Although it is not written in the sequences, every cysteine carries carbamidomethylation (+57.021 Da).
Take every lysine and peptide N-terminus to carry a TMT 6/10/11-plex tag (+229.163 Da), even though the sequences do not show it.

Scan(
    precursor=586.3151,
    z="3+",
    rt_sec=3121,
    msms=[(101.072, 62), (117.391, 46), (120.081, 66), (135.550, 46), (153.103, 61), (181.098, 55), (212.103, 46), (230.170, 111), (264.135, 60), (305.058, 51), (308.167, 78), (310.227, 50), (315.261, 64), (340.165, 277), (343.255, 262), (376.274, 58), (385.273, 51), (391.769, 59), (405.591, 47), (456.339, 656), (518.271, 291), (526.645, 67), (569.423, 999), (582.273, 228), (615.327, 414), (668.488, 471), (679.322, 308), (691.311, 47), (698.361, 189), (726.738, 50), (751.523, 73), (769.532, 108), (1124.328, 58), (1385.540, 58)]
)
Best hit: ILIVTQT(+79.97)PPYM(+15.99)R, probability 0.99
Modifications: phosphorylation on T7 and oxidation on M11; Elemental formula: C74[13C]4H131N17[15N]O23PS; Mass error: +2.1 ppm; Matched intensity: 79%; Backbone bonds with an ion: 7 of 11; Protein: La-related protein 1 (Larp1, Q6ZQ58); Species: Mus musculus; Measured neutral mass: 1755.923 Da; Order taken from the database: Q6-T7, P9-R12
Interpreted peaks:
101.072 imm Q
230.170 intact tag
308.167 y5-CH4SO++
315.261 a1
340.165 y5++
343.255 b1
456.339 b2
518.271 y4-CH4SO
569.423 b3
582.273 y4
615.327 y5-CH4SO
668.488 b4
679.322 y5
751.523 b5-H2O
769.532 b5

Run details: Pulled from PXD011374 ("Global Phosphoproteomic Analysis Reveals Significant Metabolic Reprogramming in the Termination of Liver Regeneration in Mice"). Taxonomy: Mus musculus. Recorded for this sample: material: liver; extract: phosphopeptides (IMAC enrichment). Proteins were digested with trypsin. Instrument = Q Exactive Plus; fragmentation = HCD.